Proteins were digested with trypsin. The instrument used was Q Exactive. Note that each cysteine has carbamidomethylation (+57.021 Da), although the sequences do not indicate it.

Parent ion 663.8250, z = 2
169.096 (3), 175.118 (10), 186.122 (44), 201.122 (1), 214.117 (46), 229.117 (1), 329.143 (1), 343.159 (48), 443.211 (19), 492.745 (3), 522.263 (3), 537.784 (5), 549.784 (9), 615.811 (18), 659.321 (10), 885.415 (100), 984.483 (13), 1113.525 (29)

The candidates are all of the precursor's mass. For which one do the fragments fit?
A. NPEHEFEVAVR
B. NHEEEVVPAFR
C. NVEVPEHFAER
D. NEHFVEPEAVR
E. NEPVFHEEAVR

Select C (NVEVPEHFAER). b and y ions with a match: 1 for A, 1 for B, 10 for C, 1 for D and 1 for E.

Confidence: firm
Interpreted peaks: {"885.415": "y7", "343.159": "b3", "214.117": "b2", "186.122": "a2", "1113.525": "y9", "443.211": "y7 2+", "984.483": "y8", "659.321": "y5", "175.118": "y1", "522.263": "y4", "492.745": "y8 2+", "201.122": "internal VE-CO", "229.117": "internal VE"}